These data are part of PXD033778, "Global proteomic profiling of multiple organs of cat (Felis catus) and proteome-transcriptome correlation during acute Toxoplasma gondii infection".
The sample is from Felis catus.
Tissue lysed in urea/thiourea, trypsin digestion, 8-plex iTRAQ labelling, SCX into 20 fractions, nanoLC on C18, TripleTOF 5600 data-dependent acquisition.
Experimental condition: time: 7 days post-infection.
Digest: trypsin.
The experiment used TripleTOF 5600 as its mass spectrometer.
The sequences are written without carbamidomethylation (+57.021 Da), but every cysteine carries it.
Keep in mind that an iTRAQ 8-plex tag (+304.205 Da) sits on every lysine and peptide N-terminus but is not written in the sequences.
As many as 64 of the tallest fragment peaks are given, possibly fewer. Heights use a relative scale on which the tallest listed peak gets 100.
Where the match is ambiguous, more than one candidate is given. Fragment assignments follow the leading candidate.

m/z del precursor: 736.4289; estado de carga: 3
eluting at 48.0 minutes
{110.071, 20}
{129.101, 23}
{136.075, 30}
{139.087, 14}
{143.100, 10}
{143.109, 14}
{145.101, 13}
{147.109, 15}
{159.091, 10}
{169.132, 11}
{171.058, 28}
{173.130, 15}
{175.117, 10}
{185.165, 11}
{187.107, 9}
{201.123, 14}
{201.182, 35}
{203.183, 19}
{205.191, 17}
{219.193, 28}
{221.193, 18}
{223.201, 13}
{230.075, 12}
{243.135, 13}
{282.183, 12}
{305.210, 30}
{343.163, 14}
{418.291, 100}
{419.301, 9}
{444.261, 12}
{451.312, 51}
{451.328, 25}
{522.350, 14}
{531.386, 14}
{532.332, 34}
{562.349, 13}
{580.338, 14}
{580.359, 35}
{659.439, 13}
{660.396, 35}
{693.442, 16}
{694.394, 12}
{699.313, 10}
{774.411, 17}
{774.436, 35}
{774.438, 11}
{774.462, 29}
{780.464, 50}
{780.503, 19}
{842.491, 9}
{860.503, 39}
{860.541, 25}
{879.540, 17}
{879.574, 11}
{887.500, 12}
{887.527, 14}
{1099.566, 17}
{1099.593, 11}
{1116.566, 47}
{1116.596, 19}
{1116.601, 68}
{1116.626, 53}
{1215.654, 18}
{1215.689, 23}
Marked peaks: 451.312 = y1 +K, 580.359 = y2 +E, 693.442 = y3 +L, 780.464 = y4 +S, 879.540 = y5 +V, 774.462 = y11++, 418.291 = b1 +L, 532.332 = b2 +N, 660.396 = b3 +Q, 774.438 = b4 +N, 887.527 = b5 +L, 1116.596 = b7 +ND, 1215.654 = b8 +V, 562.349 = y2-H2O, 1099.566 = b7-NH3, 305.210 = whole tag
Rank 1: LNQNLNDVLVSLEK
Reliability: very high
Other candidates: none
Modifications: only the fixed ones; Precursor error: -6.1 ppm; Explained intensity: 35%; Backbone bonds with an ion: 12 of 13; Protein: Bridging integrator 1 (BIN1, A0ABI7YY02); Precursor neutral mass: 2206.265 Da; Residues the ladder does not order: N6-D7